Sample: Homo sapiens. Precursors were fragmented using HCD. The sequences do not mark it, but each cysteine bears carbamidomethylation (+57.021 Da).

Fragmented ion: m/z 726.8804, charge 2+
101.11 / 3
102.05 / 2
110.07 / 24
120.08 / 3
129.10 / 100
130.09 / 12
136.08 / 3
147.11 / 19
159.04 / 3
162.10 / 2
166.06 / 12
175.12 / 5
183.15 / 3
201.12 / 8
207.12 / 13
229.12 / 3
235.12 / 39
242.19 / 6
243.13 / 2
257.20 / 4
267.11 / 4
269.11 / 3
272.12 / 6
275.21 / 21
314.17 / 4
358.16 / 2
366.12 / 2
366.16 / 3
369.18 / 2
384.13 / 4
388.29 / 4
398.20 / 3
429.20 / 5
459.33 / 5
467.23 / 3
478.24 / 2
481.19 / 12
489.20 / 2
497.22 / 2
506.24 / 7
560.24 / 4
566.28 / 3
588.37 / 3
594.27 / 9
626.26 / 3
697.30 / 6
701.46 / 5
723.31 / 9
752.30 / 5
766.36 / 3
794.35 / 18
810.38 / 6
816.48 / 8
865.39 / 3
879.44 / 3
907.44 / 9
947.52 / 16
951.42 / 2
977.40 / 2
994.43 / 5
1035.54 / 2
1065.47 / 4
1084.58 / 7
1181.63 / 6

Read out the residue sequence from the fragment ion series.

Precursor at m/z 726.8804 and 2+, hence neutral mass 1451.746 Da.

Reading the y ions from the C-terminus, with water plus a proton (19.018) as the start:
y1 147.11: +128.09 = K
y2 275.21: +128.10 = K
y3 388.29: +113.08 = L/I
y4 459.33: +71.04 = A
y5 588.37: +129.04 = E
y6 701.46: +113.09 = L/I
y7 816.48: +115.02 = D
y8 947.52: +131.04 = M
y9 1084.58: +137.06 = H
y10 1181.63: +97.05 = P
From the last y ion up to MH+: 271.12 = maybe D + R; order not shown

b ladder from the N-terminus, baseline proton = 1.007:
b1 159.04: +158.03 = D with the terminal +43.01
b2 272.12: +113.08 = L/I
b3 369.18: +97.06 = P
b4 506.24: +137.06 = H
b6 752.30: +246.06 = maybe D + M; order not shown
b7 865.39: +113.09 = L/I
b8 994.43: +129.04 = E
b9 1065.47: +71.04 = A
MH+ minus water minus the last b ion: 369.27 = residues left unassigned

This spectrum was matched to [+43.0058]-DIPHMDIEALKK, which has a computed mass of 1451.744 Da. The mass differences alone cannot distinguish L from I.

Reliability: 0.99
Peak labels:
m/z 147.11: y1
m/z 275.21: y2
m/z 388.29: y3
m/z 459.33: y4
m/z 588.37: y5
m/z 701.46: y6
m/z 816.48: y7
m/z 947.52: y8
m/z 1084.58: y9
m/z 1181.63: y10
m/z 159.04: b1
m/z 272.12: b2
m/z 369.18: b3
m/z 506.24: b4
m/z 752.30: b6
m/z 865.39: b7
m/z 994.43: b8
m/z 1065.47: b9
m/z 129.10: y1-H2O
m/z 130.09: y1-NH3
m/z 257.20: y2-H2O
m/z 478.24: a4
m/z 314.17: internal IEA
m/z 358.16: internal DIE
m/z 366.16: internal PHM
m/z 384.13: internal HMD
m/z 429.20: internal DIEA
m/z 481.19: internal PHMD
m/z 489.20: internal MDIE
m/z 497.22: internal HMDI
m/z 594.27: internal PHMDI
m/z 723.31: internal PHMDIE
m/z 101.11: immonium K
m/z 102.05: immonium E
m/z 110.07: immonium H